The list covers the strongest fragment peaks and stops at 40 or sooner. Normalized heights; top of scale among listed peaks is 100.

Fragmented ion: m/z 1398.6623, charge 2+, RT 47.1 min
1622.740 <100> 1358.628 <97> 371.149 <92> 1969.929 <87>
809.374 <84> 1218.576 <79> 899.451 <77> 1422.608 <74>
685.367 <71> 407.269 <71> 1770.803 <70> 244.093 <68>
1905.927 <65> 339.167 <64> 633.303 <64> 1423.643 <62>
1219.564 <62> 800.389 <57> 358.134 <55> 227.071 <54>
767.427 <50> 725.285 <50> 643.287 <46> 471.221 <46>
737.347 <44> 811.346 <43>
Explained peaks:
y14 1622.740
y12-64 1358.628
y17 1969.929
b7-18 809.374
y10 1218.576
y7 899.451
y12 1422.608
y5 685.367
y3 407.269
b2 244.093
y17-64 1905.927
b3-18 339.167
y6 800.389
internal-QDN 358.134
internal-NIQD 471.221
Hits:
- ENIQDNISLFSLGM[+15.9949]GFDVDYDFLK, probability 0.90
Mods: oxidation on M14 | Formula: C126H186N28O42S | Theoretical neutral mass: 2795.3000 Da | Precursor mass error: +3.6 ppm | Measured neutral mass: 2795.310 Da

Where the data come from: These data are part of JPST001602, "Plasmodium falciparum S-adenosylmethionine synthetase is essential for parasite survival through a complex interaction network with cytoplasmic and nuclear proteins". Sample conditions: organism: Plasmodium falciparum; strain: NF54; extract: streptavidin pull-down of biotinylated proteins; method: nanoLC-MS/MS Orbitrap Exploris 480 DDA positive mode. Protease: trypsin. Fragmentation technique: HCD.